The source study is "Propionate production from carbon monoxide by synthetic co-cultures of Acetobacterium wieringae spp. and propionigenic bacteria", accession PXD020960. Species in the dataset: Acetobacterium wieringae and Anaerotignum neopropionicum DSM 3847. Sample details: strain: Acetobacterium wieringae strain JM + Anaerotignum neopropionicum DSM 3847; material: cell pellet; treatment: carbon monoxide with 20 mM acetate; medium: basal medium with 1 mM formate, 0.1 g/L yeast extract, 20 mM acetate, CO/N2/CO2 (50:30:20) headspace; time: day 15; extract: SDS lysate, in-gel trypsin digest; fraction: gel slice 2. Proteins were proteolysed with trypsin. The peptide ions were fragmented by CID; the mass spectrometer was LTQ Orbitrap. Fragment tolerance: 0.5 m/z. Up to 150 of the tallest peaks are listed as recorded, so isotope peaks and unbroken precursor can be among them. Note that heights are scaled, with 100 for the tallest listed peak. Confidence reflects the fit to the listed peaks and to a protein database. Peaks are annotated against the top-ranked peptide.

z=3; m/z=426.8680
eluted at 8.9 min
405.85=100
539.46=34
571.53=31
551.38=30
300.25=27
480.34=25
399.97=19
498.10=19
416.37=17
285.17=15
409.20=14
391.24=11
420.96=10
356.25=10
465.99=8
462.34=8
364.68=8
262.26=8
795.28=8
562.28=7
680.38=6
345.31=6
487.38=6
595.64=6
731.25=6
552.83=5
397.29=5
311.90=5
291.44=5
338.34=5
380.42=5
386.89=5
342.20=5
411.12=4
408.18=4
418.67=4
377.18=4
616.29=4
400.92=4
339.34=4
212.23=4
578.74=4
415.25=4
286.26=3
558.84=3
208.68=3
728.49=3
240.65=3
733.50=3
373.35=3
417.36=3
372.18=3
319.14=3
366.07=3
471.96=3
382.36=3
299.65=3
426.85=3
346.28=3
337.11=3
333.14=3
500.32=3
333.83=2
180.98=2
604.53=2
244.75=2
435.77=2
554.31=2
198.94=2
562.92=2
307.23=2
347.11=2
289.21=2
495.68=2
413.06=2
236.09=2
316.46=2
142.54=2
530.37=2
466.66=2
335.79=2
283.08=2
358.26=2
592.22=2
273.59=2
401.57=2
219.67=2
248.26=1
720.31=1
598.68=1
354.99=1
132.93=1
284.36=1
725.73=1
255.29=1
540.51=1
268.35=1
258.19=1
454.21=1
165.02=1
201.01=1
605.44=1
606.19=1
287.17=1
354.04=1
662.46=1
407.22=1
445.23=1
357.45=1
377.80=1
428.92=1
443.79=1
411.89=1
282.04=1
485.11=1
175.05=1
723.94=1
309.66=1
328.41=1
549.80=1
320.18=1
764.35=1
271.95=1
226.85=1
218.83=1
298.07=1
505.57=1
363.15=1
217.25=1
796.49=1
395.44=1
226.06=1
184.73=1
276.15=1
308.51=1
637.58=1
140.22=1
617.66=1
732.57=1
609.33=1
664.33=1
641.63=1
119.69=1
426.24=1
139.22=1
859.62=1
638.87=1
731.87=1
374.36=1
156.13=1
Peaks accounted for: 262.26 y2 +SR, 409.20 y3 +M[+15.9949], 480.34 y4 +A, 551.38 y5 +A, 680.38 y6 +E, 498.10 y9(2+) +AKD, 571.53 y10(2+) +F, 285.17 b2 +HF, 356.25 b3 +A, 300.25 b5(2+) +KD, 728.49 b6 +E, 364.68 b6(2+), 435.77 b8(2+) +AA, 552.83 b10(2+) +M[+15.9949]S, 391.24 y3-H2O or b7-H2O(2+), 462.34 y8(2+) or y4-H2O, 420.96 p-H2O(3+)
Best candidate: HFAKDEAAM[+15.9949]SR
Match confidence: 0.99
Lower-ranked matches: none
Elemental formula: C53H83N17O18S | Monoisotopic mass: 1277.5823 Da | Precursor error: -0.1 ppm | Share of listed intensity explained: 35% | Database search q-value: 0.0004 | Neutral mass: 1277.582 Da